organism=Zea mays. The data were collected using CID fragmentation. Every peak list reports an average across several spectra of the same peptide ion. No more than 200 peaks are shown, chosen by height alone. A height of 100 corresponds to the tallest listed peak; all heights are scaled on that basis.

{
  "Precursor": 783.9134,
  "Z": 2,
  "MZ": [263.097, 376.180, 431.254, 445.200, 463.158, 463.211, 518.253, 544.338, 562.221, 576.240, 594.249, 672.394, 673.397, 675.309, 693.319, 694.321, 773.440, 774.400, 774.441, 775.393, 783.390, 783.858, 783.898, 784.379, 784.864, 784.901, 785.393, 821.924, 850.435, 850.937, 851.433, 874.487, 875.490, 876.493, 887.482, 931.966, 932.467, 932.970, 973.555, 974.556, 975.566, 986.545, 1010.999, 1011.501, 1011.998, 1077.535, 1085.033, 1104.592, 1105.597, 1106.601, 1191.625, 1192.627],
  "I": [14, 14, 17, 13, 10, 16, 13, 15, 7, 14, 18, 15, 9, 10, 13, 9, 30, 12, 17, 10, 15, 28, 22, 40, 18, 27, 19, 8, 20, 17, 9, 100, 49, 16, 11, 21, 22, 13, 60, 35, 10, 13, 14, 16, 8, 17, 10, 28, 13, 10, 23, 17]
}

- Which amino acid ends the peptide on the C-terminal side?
  K, lysine.

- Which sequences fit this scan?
  FDLSMVTTQLGVQK [99%]

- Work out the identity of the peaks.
  263.097 b2
376.180 b3
431.254 y4
445.200 b4-H2O
463.211 b4
544.338 y5
576.240 b5-H2O
594.249 b5
672.394 y6
673.397 y6 M+1
675.309 b6-H2O
693.319 b6
694.321 b6 M+1
773.440 y7
774.441 y7 M+1
775.393 prec-NH3(2+)
783.898 prec(2+)
874.487 y8
875.490 y8 M+1
876.493 y8 M+2
973.555 y9
974.556 y9 M+1
975.566 y9 M+2
1104.592 y10
1105.597 y10 M+1
1106.601 y10 M+2
1191.625 y11
1192.627 y11 M+1